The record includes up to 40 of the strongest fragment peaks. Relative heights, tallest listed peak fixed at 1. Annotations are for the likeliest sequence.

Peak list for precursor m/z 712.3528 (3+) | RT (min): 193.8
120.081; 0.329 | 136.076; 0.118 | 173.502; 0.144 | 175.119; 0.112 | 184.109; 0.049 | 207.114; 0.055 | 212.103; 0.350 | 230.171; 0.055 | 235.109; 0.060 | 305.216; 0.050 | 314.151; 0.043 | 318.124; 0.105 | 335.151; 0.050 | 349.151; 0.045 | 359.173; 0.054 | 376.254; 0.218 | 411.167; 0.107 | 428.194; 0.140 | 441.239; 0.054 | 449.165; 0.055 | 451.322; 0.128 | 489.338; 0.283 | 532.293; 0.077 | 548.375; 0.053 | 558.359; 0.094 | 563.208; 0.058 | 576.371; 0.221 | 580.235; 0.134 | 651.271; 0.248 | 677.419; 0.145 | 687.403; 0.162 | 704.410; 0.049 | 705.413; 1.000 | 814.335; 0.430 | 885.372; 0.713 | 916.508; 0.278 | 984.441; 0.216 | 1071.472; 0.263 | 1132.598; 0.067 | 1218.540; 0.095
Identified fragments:
175.12  y1
335.15  y2
580.24  y4
651.27  y5
814.34  y6
885.37  y7
984.44  y8
1071.47  y9
1218.54  y10
376.25  b1
489.34  b2
576.37  b3
705.41  b4
916.51  b6
318.12  y2-NH3
449.17  y3-NH3
563.21  y4-NH3
558.36  b3-H2O
687.40  b4-H2O
1132.60  b8-H2O
548.38  a3
677.42  a4
184.11  int. PN-CO
207.11  int. FS-CO
212.10  int. PN
235.11  int. FS
349.15  int. NFS
359.17  int. PNF
120.08  imm F
136.08  imm Y
305.22  intact tag
Candidate peptides:
#1 [+304.2071]-AISEPNFSVAYANMC[+57.0215]R with an M+1 precursor | 90%
PTMs: a TMTpro tag on the N-terminus and carbamidomethylation on C15
Molecular formula: C86[13C]7H145N23[15N]2O28S2
Matched intensity: 88%
Bonds covered: 13 of 15
Residues the ladder does not order: P5-N6, N13-M14

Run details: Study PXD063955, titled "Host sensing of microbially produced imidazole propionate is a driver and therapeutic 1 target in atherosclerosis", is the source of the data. Taxon: Mus musculus. Proteins were proteolysed with trypsin. Which instrument and fragmentation? Orbitrap Fusion and HCD.